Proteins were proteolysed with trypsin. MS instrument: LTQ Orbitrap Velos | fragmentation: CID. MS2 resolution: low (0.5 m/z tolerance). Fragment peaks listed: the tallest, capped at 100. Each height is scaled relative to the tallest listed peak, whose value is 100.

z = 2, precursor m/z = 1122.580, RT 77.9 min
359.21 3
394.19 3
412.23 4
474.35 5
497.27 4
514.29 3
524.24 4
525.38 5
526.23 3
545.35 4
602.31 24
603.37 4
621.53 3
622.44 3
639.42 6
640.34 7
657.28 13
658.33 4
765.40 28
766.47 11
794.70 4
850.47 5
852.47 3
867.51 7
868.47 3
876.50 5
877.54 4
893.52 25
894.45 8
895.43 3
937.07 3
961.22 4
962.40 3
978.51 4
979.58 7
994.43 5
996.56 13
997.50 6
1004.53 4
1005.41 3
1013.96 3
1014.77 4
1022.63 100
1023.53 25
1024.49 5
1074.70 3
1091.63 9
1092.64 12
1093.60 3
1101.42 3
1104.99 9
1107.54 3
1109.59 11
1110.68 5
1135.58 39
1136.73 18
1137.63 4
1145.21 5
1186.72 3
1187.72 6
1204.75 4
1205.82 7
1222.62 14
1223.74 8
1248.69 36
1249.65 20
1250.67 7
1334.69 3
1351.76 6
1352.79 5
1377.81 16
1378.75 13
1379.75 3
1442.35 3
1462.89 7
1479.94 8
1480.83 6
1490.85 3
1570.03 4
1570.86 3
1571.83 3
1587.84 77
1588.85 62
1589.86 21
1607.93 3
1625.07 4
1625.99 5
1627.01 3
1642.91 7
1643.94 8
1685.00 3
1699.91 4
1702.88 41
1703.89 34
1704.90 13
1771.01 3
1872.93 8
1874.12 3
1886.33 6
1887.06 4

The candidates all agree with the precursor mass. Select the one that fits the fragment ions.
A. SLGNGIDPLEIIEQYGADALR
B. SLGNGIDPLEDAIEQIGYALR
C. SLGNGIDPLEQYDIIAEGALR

Option: A; peptide: SLGNGIDPLEIIEQYGADALR. Number of matched b and y ions: 28 for A, 15 for B and 17 for C.

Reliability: almost certain, 99%
Identified fragments: y(3) (359.21), b(5)-NH3 (412.23), y(4) (474.35), a(6) (514.29), b(6)-H2O (524.24), b(6)-NH3 (525.38), b(6)-NH3 iso1 (526.23), y(5) (545.35), y(6) (602.31), y(6) iso1 (603.37), b(7)-H2O (639.42), b(7)-NH3 (640.34), b(7) (657.28), b(7) iso1 (658.33), y(7) (765.40), y(7) iso1 (766.47), b(9)-NH3 (850.47), b(9) (867.51), b(9) iso1 (868.47), y(8)-NH3 (876.50), y(8) (893.52), y(8) iso1 (894.45), y(17)++ (937.07), b(10)-H2O (978.51), b(10)-NH3 (979.58), b(10) (996.56), b(10) iso1 (997.50), y(9)-H2O (1004.53), y(9) or y(19)++ (1022.63), b(11)-H2O (1091.63), b(11)-NH3 (1092.64), b(11)-NH3 iso1 (1093.60), b(11) (1109.59), b(11) iso1 (1110.68), y(10) (1135.58), y(10) iso1 (1136.73), b(12)-H2O (1204.75), b(12) (1222.62), b(12) iso1 (1223.74), y(11) (1248.69), y(11) iso1 (1249.65), b(13)-NH3 (1334.69), b(13) (1351.76), b(13) iso1 (1352.79), y(12) (1377.81), y(12) iso1 (1378.75), y(13) (1490.85), y(14) (1587.84), y(14) iso1 (1588.85), b(15) (1642.91), b(15) iso1 (1643.94), b(16) (1699.91), y(15) (1702.88), y(15) iso1 (1703.89), b(17) (1771.01), y(17) (1872.93), y(17) iso1 (1874.12)